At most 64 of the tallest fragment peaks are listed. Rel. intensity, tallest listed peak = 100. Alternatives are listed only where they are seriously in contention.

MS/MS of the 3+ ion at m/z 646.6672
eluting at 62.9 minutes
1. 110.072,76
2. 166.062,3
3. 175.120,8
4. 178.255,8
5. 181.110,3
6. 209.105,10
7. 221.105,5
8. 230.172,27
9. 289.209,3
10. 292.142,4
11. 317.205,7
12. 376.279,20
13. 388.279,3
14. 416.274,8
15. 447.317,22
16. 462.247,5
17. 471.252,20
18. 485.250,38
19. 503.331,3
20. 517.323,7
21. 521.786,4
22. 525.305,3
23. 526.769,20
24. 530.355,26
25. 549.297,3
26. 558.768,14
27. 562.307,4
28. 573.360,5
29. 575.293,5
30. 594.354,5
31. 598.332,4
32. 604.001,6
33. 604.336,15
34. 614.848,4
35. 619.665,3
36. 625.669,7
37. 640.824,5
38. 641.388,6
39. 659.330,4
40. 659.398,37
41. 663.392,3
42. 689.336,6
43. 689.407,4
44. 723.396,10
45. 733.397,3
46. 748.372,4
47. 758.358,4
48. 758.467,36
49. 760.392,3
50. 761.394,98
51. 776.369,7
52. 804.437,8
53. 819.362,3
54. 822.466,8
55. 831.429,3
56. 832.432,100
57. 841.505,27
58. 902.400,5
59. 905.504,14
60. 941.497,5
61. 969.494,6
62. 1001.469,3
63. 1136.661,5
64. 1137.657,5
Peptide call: [TMT6plex]-SVTEDAHM[Oxidation]VEM[Oxidation]AK[TMT6plex]
Probability correct: 99%
Monoisotopic mass: 1936.9640 Da | Mass error: +8.1 ppm | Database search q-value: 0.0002 | Protein's organism: Desulfitobacterium hafniense | Order taken from the database: E4-D5
Ions assigned: 110.072 -> imm. H | 181.110 -> int AH-CO | 209.105 -> int AH | 230.172 -> whole tag | 289.209 -> a1+ | 317.205 -> b1+ | 376.279 -> y1+ | 388.279 -> a2+ | 416.274 -> b2+ | 447.317 -> y2+ | 485.250 -> b7++ | 517.323 -> b3+ | 530.355 -> y3-CH4SO+ | 558.768 -> b8++ | 594.354 -> y3+ | 659.398 -> y4-CH4SO+ | 723.396 -> y4+ | 733.397 -> a5+ | 758.467 -> y5-CH4SO+ | 761.394 -> b5+ | 804.437 -> a6+ | 822.466 -> y5+ | 832.432 -> b6+ | 905.504 -> y6-CH4SO+ | 941.497 -> a7+ | 969.494 -> b7+

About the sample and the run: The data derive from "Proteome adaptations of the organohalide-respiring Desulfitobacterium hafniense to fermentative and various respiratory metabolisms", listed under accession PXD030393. The analysed material came from Desulfitobacterium hafniense DCB-2. Conditions of this sample: strain: DCB-2; material: cells; extract: OFF-Gel peptide fraction; fraction: 02. Cleavage enzyme: trypsin. Instrument: Orbitrap Fusion Lumos (fragmentation by HCD).